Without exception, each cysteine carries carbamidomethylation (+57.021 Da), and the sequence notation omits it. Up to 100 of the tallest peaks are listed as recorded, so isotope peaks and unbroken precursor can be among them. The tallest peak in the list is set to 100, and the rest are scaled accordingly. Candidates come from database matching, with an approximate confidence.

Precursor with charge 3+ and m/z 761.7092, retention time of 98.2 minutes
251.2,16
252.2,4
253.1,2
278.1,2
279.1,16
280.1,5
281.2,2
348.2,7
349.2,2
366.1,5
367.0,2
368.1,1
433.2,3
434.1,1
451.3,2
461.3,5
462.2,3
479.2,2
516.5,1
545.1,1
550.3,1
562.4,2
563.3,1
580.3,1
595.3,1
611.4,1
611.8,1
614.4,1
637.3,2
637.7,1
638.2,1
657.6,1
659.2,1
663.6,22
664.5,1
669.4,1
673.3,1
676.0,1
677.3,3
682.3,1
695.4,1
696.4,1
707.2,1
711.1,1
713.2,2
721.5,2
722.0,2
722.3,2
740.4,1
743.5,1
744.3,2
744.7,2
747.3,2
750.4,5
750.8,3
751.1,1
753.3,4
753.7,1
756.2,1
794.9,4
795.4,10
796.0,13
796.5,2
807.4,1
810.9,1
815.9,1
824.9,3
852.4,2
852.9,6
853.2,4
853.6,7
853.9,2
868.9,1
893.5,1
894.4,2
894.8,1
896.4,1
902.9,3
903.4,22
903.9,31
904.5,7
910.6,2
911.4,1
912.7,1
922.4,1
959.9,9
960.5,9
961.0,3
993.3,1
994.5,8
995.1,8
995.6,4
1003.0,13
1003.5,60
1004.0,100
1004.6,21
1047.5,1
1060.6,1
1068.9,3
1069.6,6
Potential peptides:
1) FMSLTDPSVLGEGETAKLEMK, high, 90%
Mods: none; Formula: C99H163N23O34S2; Mass error: -5.1 ppm; Explained intensity: 20%; Backbone bonds with an ion: 4 of 20; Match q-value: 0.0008; Protein's organism: Prymnesium parvum; Precursor neutral mass: 2282.106 Da
Annotation: 251.2 a2, 279.1 b2, 366.1 b3, 461.3 b4-H2O, 677.3 b6-H2O, 795.4 y15^2, 903.4 y17^2, 959.9 y18^2, 960.5 b9-H2O, 1003.0 y19^2

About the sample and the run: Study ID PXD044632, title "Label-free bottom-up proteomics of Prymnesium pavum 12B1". This one is from Prymnesium parvum. Sample conditions: strain: 12B1; material: lyophilized cell pellet; extract: tryptic peptides (urea/SDS lysate). Protease: trypsin. Fragmentation by CID; spectra measured on Orbitrap Fusion. Expect fragment mass errors of up to 0.5 m/z.